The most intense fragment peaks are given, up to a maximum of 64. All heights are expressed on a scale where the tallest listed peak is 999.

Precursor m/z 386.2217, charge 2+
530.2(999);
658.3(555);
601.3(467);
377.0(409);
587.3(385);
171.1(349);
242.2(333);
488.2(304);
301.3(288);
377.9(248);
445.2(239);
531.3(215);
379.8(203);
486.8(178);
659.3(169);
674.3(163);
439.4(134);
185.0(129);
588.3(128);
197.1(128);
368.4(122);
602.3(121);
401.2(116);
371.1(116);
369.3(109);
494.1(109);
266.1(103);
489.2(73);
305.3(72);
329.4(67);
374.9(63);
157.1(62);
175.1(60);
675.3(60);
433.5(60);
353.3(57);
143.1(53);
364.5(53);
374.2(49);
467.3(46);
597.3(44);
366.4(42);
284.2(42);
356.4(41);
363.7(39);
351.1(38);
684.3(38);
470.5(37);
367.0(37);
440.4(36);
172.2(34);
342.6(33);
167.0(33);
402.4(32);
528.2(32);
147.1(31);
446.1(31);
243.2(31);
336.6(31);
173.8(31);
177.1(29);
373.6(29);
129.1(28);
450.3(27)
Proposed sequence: LGAPQGTK 0.99
Mods: none; Monoisotopic mass: 770.4287 Da; Precursor mass error: +0.3 ppm; Matched intensity: 50%; Backbone bonds with an ion: 5 of 7; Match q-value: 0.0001; Neutral mass: 770.429 Da
Interpreted peaks:
530.2(999) <y(5)>;
658.3(555) <y(7)>;
601.3(467) <y(6)>;
377.0(409) <parent-H2O^2>;
587.3(385) <none>;
171.1(349) <b(2)>;
242.2(333) <b(3)>;
488.2(304) <none>;
301.3(288) <y(6)^2>;
377.9(248) <none>;
445.2(239) <none>;
531.3(215) <y(5) 13C>;
379.8(203) <none>;
486.8(178) <none>;
659.3(169) <y(7) 13C>;
674.3(163) <none>;
439.4(134) <none>;
185.0(129) <none>;
588.3(128) <none>;
197.1(128) <none>;
368.4(122) <none>;
602.3(121) <y(6) 13C>;
401.2(116) <none>;
371.1(116) <none>;
369.3(109) <none>;
494.1(109) <none>;
266.1(103) <none>;
489.2(73) <none>;
305.3(72) <y(3)>;
329.4(67) <none>;
374.9(63) <none>;
157.1(62) <none>;
175.1(60) <none>;
675.3(60) <none>;
433.5(60) <none>;
353.3(57) <none>;
143.1(53) <a(2)>;
364.5(53) <none>;
374.2(49) <none>;
467.3(46) <b(5)>;
597.3(44) <a(7)>;
366.4(42) <none>;
284.2(42) <none>;
356.4(41) <none>;
363.7(39) <none>;
351.1(38) <none>;
684.3(38) <none>;
470.5(37) <none>;
367.0(37) <none>;
440.4(36) <none>;
172.2(34) <none>;
342.6(33) <none>;
167.0(33) <none>;
402.4(32) <none>;
528.2(32) <none>;
147.1(31) <y(1)>;
446.1(31) <none>;
243.2(31) <none>;
336.6(31) <none>;
173.8(31) <none>;
177.1(29) <none>;
373.6(29) <none>;
129.1(28) <y(1)-H2O>;
450.3(27) <none>

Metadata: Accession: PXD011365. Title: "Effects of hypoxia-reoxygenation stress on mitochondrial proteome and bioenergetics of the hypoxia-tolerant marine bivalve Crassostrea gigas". The sample was prepared from Magallana gigas. Sample details: material: gill mitochondria; extract: phosphoprotein-enriched mitochondrial proteins. Peptides were produced with trypsin as the protease. Fragment m/z values are accurate only to about 0.5.